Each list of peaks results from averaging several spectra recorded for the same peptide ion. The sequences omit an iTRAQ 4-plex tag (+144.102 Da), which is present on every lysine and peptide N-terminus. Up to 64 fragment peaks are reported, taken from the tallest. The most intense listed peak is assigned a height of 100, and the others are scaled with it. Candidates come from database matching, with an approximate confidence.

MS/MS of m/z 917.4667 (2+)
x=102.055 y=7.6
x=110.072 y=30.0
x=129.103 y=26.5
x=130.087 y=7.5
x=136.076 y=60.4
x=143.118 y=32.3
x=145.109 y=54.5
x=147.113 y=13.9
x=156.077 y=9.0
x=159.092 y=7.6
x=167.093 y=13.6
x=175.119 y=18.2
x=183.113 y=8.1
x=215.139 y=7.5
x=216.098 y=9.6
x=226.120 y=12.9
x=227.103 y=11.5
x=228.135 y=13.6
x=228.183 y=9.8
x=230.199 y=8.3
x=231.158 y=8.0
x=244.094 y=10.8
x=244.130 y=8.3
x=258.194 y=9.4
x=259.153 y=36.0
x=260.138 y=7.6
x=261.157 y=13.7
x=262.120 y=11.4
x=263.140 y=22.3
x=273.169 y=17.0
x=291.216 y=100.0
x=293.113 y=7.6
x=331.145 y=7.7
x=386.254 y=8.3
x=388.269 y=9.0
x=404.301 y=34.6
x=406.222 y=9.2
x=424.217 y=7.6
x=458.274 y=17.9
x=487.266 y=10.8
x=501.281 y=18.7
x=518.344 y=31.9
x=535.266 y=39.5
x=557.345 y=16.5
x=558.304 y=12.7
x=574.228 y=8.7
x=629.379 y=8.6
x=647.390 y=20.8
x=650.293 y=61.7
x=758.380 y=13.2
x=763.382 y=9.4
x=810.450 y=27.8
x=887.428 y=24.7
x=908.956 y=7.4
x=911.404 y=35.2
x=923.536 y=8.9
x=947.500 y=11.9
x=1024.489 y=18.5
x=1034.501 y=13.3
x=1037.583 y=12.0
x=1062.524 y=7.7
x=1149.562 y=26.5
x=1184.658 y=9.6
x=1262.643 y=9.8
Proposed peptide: NFEDFNLYENIK 0.99
Calculated monoisotopic mass: 1832.9188 Da; Matched intensity: 55%; Backbone bonds with an ion: 11 of 11; Order taken from the database: none
Peaks accounted for: 291.216 is y1; 404.301 is y2; 518.344 is y3; 647.390 is y4; 810.450 is y5; 923.536 is y6; 1037.583 is y7; 1184.658 is y8; 259.153 is b1; 406.222 is b2; 535.266 is b3; 650.293 is b4; 911.404 is b6; 1024.489 is b7; 629.379 is y4-H2O; 231.158 is a1; 908.956 is parent-NH3++; 216.098 is internal EN-CO; 228.135 is internal NL; 244.094 is internal EN; 262.120 is internal FN; 293.113 is internal YE; 102.055 is imm. E; 136.076 is imm. Y; 145.109 is tag ion

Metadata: The material is from Plasmodium falciparum. Fragmentation | HCD.